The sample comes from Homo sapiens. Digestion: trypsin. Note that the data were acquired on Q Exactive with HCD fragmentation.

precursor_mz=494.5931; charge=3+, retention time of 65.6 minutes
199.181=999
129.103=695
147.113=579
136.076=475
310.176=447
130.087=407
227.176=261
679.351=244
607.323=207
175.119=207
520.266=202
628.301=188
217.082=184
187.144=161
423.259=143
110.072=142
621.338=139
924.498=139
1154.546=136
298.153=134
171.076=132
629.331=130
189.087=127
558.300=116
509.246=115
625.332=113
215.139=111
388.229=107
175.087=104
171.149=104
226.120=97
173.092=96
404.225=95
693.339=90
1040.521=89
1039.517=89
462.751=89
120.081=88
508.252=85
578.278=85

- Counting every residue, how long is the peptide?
  A total of 12 residues.

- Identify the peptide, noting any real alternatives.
  * LLTDDGNKW[+15.9949]LYK [0.90]

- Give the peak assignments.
    147.113 y1
  310.176 y2
  423.259 y3
  625.332 y4
  924.498 y7
  462.751 y7 2+
  1039.517 y8
  520.266 y8 2+
  1154.546 y9
  628.301 y10 2+
  227.176 b2
  129.103 y1-H2O
  130.087 y1-NH3
  607.323 y4-H2O
  199.181 a2
  187.144 internal LT-CO
  189.087 internal TD-CO
  215.139 internal LT
  217.082 internal TD
  558.300 internal NKW[+15.9949]L
  136.076 Imm-Y
  1040.521 y8 isotope

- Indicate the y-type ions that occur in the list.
  y1, y2, y3, y4, y7, y8, y9 and y10.

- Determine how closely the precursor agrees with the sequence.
  The calculated m/z is 494.5927, so the error is +0.9 ppm.

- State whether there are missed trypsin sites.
  No cut occurred after K8, so the count is 1.

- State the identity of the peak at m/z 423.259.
  m/z 423.259 corresponds to y3, i.e. the last 3 residues (LYK), charge 1+.